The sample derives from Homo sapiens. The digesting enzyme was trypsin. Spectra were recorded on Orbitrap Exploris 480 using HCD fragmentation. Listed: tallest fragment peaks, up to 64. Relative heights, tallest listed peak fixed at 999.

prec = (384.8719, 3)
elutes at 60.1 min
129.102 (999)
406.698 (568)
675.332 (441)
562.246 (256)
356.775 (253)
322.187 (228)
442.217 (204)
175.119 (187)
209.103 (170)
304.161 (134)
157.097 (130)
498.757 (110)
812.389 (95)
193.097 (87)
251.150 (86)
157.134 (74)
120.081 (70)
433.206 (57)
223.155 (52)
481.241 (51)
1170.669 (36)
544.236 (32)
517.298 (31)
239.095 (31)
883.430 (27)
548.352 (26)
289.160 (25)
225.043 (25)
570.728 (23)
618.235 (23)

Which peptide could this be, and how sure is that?
GVLAHLEEER
Assignment confidence: firm, 99%

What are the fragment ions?
129.102: a2
406.698: y6++
675.332: y5
562.246: y4
322.187: internal LAH
442.217: y7++
175.119: y1
209.103: internal AH
304.161: y2
157.097: b2
498.757: y8++
812.389: y6
251.150: internal HL
433.206: y3
223.155: internal HL-CO
544.236: y4-H2O
883.430: y7

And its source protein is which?
Myosin-10 (MYH10, P35580), residues 773 to 782; number of other genes with the same peptide: 2.